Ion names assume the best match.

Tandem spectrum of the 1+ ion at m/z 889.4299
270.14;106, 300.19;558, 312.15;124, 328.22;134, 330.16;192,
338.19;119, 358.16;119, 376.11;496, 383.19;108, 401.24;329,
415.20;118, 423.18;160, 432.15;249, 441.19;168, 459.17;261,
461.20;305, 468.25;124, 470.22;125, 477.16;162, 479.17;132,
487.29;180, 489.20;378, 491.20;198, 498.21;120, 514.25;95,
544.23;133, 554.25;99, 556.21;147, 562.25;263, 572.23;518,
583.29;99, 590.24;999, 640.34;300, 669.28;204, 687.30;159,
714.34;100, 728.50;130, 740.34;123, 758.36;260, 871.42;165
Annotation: 270.14 internal-TPA, 300.19 y3, 312.15 internal-DLT-H2O, 330.16 internal-DLT, 358.16 internal-EDL, 376.11 b3, 401.24 y4, 461.20 a4, 489.20 b4, 562.25 a5, 572.23 b5-H2O, 590.24 b5, 669.28 b6-H2O, 687.30 b6, 740.34 b7-H2O, 758.36 b7, 871.42 precursor-H2O
Candidate: MEDLTPAL
P(correct): 99%
Also possible: -
Modified residues: none; Calculated mass: 888.4263 Da; Mass error: -4.1 ppm; Bond coverage: 5 of 7; Source protein: Transcription initiation factor TFIID subunit 10 (TAF10, Q12962); Species: Homo sapiens; Observed mass: 888.423 Da; Order taken from the database: M1-D3

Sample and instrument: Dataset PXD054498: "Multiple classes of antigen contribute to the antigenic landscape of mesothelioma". The material is from Homo sapiens. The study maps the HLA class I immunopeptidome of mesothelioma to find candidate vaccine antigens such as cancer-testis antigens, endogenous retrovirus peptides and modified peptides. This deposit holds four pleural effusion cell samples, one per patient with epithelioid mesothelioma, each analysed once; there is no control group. Sample conditions: material: pleural effusion cells; clinical group: epithelioid malignant pleural mesothelioma; extract: HLA class I peptides (W6/32 immunoprecipitation). Enzyme field: none; sample not digested. Acquisition was done on Bruker Daltonics timsTOF series.